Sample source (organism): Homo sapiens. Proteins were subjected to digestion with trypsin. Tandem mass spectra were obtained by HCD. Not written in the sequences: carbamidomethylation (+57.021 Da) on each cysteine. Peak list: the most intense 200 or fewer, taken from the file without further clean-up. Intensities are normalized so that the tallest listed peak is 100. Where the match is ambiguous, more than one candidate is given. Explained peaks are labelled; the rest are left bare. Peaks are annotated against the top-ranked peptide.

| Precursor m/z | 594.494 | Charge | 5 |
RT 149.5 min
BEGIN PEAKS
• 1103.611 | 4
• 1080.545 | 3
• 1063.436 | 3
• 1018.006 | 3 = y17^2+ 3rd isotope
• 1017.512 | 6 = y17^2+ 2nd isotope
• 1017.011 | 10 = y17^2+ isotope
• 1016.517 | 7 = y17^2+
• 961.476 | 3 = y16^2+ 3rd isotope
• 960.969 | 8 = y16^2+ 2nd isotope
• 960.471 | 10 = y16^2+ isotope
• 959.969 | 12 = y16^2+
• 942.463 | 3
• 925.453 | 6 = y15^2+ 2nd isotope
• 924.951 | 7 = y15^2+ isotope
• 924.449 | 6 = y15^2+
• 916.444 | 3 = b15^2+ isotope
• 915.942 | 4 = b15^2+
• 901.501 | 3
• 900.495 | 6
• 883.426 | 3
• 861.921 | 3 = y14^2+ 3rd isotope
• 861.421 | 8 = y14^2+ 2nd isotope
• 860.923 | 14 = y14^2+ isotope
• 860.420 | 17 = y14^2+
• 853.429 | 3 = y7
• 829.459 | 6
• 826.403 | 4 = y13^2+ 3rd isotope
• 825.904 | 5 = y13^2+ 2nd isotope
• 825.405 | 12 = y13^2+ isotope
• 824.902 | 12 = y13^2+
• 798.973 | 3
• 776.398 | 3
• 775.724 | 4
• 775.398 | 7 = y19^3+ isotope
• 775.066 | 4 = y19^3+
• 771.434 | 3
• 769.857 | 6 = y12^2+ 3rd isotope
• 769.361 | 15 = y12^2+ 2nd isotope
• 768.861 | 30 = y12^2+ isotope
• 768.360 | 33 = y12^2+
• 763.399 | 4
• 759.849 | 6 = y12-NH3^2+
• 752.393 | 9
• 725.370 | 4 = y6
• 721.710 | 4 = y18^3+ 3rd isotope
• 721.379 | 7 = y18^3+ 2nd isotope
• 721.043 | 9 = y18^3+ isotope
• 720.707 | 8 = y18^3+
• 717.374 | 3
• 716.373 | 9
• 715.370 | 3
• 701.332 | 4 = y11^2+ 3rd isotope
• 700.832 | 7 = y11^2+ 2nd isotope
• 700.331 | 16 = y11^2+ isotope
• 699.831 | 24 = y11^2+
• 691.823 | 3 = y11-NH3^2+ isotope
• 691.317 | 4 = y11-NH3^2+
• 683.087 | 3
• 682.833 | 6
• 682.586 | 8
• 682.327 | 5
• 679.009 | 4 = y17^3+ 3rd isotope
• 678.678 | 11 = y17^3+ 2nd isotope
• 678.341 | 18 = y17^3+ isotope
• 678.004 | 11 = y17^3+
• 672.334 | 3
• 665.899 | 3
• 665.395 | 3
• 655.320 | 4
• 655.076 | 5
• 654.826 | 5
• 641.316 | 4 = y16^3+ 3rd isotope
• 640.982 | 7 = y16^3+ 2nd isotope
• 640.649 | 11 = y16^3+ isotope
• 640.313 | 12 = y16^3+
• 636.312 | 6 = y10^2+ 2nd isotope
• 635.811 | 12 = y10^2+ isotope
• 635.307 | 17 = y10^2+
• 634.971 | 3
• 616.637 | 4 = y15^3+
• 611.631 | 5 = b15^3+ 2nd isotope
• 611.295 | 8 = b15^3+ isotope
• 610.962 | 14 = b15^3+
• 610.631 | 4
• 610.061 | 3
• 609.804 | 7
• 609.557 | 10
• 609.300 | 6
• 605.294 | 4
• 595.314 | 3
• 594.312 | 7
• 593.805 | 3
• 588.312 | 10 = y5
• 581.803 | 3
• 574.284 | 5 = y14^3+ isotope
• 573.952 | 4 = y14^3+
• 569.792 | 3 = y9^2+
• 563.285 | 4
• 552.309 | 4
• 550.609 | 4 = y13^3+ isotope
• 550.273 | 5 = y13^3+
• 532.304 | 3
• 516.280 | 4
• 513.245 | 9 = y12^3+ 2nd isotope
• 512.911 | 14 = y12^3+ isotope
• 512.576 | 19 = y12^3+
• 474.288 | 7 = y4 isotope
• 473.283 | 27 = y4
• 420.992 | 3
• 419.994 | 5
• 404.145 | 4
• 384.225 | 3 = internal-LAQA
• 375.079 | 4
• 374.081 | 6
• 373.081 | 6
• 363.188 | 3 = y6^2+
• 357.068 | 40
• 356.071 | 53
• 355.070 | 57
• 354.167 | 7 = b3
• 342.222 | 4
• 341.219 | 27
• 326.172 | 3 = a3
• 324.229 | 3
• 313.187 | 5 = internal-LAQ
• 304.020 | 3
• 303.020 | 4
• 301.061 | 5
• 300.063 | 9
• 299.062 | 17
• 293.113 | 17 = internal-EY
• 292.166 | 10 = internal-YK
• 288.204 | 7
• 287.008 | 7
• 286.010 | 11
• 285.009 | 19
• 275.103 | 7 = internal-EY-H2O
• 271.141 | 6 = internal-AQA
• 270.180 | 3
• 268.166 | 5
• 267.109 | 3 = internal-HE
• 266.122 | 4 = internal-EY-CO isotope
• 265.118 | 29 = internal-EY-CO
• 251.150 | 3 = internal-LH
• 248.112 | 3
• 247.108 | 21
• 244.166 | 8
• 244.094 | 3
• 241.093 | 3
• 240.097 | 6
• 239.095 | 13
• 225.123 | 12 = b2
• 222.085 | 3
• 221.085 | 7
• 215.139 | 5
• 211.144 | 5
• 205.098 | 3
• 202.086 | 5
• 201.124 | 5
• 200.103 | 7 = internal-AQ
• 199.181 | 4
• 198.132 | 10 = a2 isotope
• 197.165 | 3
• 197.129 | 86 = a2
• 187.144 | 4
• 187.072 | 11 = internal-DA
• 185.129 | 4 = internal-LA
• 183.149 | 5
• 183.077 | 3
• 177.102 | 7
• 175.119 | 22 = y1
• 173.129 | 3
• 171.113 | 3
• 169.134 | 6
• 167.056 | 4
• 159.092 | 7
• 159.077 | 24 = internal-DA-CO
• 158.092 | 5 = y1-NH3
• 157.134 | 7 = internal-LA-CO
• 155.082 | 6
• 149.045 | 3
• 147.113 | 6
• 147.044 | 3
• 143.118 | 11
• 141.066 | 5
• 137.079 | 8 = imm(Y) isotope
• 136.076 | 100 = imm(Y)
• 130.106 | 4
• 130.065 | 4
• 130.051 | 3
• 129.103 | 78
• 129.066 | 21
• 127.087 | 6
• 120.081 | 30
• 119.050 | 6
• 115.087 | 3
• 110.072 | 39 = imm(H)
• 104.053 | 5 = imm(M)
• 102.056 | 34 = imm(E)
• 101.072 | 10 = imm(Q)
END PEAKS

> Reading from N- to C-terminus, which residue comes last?
Residue: arginine (R).

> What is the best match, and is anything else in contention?
[Gln->pyro-Glu]-QIEYEYKLAQALHEMREQHDAQVR (confidence 0.99)

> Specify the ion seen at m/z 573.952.
m/z 573.952 is identified as y14^3+, representing the last 14 residues (ALHEMREQHDAQVR), charge 3+.

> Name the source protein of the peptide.
Lamin-B1 (LMNB1, P20700), residues 235 to 258.

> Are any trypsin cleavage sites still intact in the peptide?
The count is 2, after K7 and R16.

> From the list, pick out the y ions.
y1, y4, y5, y6, y7, y9, y10, y11, y12, y13, y14, y15, y16, y17, y18 and y19.